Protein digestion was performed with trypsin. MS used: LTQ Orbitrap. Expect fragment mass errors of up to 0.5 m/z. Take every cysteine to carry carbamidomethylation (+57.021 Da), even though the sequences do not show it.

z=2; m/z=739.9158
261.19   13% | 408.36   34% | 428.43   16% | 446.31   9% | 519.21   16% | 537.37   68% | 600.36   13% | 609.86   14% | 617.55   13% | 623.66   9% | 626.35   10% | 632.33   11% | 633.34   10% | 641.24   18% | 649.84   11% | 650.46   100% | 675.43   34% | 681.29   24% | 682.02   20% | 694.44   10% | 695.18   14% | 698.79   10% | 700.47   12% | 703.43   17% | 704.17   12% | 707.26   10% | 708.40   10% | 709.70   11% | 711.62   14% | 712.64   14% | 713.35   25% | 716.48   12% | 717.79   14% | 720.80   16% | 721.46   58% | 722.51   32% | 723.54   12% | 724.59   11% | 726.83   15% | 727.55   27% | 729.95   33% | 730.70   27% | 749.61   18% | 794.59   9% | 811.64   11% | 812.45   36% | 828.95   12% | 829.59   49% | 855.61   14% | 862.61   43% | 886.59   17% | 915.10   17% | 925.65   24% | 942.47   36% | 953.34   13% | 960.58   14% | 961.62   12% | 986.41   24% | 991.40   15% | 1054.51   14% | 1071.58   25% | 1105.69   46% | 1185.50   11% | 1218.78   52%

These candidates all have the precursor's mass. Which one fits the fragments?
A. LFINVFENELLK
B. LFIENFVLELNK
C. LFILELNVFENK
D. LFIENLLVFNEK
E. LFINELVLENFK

Option: E; peptide: LFINELVLENFK. Matched b and y ion counts: 6 for A, 6 for B, 7 for C, 10 for D and 16 for E.

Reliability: 99%
Assignments: 261.19 (b2); 408.36 (y3); 537.37 (y4); 600.36 (b5-NH3); 617.55 (b5); 650.46 (y5); 749.61 (y6); 811.64 (b7-H2O); 829.59 (b7); 862.61 (y7); 925.65 (b8-NH3); 1071.58 (b9); 1105.69 (y9); 1218.78 (y10)